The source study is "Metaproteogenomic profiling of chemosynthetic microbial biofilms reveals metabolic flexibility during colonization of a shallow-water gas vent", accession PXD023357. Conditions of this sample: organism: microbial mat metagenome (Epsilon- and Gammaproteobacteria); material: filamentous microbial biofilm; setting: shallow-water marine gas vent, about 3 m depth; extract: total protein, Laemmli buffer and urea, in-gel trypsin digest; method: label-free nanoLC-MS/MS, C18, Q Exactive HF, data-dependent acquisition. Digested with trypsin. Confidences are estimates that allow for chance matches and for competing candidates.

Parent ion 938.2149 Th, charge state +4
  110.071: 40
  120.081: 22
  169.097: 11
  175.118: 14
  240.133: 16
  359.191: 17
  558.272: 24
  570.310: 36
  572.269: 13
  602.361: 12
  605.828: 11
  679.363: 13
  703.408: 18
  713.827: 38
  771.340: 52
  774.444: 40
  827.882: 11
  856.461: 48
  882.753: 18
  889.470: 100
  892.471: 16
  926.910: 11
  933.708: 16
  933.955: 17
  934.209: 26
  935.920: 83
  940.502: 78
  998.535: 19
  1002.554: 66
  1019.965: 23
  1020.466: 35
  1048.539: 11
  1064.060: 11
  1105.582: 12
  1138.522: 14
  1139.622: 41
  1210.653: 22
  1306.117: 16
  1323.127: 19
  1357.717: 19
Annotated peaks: 175.118 (y1 +R), 602.361 (y5), 703.408 (y6 +T), 774.444 (y7 +A), 889.470 (y8 +D), 1002.554 (y9 +L), 1139.622 (y10 +H), 570.310 (y10 2+), 1210.653 (y11 +A), 605.828 (y11 2+), 1357.717 (y12 +F), 679.363 (y12 2+), 856.461 (y16 2+), 940.502 (y18 2+ +PA), 1048.539 (y20 2+ +TD), 1323.127 (y25 2+), 359.191 (b4), 1105.582 (b11), 240.133 (b3-H2O), 933.708 (p-H2O 4+), 933.955 (p-NH3 4+), 169.097 (internal-PA), 110.071 (H immonium), 120.081 (F immonium), 934.209 (p-NH3 4+ isotope)
Peptide: GSITSVQAVYVPADDLTDPAPASVFAHLDATTVLNR, carrying a calcium ion in place of two protons (+37.947 Da) at an undetermined site
Confidence: uncertain, 40%
Runners-up: nothing close
Measured neutral mass: 3748.830 Da